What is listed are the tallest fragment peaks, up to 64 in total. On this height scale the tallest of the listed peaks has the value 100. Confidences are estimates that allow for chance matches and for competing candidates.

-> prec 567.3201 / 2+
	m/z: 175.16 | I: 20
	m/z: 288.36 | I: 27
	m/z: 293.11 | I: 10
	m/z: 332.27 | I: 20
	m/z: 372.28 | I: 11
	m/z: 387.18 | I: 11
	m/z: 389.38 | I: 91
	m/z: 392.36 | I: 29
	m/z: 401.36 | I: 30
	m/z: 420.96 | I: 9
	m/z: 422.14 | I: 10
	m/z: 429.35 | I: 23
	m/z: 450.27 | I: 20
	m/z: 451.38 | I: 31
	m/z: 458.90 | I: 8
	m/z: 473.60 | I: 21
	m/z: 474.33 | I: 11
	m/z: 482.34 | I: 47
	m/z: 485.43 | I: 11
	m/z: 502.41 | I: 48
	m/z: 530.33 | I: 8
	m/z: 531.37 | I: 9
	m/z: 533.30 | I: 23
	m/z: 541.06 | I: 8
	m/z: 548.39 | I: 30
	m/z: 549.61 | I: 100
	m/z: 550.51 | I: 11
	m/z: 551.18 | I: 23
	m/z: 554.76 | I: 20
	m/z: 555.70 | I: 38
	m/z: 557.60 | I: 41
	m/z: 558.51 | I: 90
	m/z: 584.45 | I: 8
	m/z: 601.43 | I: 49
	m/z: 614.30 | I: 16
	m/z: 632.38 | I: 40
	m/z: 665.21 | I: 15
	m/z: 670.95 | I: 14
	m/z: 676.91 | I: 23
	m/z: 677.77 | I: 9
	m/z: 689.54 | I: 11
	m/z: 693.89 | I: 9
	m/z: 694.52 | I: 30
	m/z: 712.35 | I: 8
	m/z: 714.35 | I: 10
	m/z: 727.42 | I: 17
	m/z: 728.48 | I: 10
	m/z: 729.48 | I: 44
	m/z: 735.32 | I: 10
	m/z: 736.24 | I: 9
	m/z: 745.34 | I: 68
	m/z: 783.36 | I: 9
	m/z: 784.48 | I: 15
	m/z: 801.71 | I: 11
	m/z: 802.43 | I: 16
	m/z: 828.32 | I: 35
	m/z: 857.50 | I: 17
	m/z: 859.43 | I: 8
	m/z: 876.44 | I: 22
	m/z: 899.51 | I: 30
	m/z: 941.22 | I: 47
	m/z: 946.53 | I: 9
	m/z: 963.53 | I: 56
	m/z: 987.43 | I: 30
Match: GISFQVLGGQK (very strong)
Share of listed intensity explained: 45%
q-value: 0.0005
Fragment matches:
y3 332.27
b4-18 387.18
y4 389.38
y9(2+) 482.34
y5 502.41
b5 533.30
precursor-18(2+) 558.51
y6 601.43
b6-18 614.30
b6 632.38
b7-18 727.42
y7 729.48
b7 745.34
b8-18 784.48
b8 802.43
y8 876.44
y9-17 946.53
y9 963.53
b10 987.43

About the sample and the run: Material from Magallana gigas was analysed. Digestion of the proteins employed trypsin. Fragmentation was carried out by CID. Fragment m/z values are accurate only to about 0.5.